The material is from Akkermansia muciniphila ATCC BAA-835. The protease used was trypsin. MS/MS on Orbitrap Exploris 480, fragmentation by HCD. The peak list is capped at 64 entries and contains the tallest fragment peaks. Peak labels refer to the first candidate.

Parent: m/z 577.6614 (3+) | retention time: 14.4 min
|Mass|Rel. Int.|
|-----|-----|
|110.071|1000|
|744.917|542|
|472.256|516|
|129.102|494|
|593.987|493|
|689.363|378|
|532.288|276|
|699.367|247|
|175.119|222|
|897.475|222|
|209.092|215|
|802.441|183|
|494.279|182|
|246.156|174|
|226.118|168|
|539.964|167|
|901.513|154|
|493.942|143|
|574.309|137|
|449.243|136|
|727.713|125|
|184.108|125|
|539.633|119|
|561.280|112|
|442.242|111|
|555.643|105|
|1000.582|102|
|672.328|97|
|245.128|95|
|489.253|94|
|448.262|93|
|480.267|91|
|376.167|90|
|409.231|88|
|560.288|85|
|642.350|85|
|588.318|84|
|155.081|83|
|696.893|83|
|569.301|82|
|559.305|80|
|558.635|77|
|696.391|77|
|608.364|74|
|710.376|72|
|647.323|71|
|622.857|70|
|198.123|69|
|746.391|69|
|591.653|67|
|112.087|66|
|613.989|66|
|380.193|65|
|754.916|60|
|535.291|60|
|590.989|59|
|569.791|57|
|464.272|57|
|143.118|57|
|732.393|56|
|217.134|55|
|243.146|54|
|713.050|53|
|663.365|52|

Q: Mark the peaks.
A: 175.119 is y1 +R, 409.231 is y3 +PH, 480.267 is y4 +A, 608.364 is y5 +K, 802.441 is y7 +GH, 901.513 is y8 +V, 1000.582 is y9 +V, 622.857 is y11++ +ML, 696.391 is y12++ +F, 744.917 is y13++ +P, 243.146 is b2 +NK, 226.118 is b2-NH3, 376.167 is int. PFM, 489.253 is int. PFML, 588.318 is int. PFMLV, 110.071 is immonium H, 112.087 is immonium R-NH3, 696.893 is y12++ iso1

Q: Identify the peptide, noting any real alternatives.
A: NKPFMLVVGHKAPHR (prob. 99%)

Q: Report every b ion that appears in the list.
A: b2.

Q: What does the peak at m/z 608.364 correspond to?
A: m/z 608.364 represents y5, namely the last 5 residues (KAPHR), charge 1+.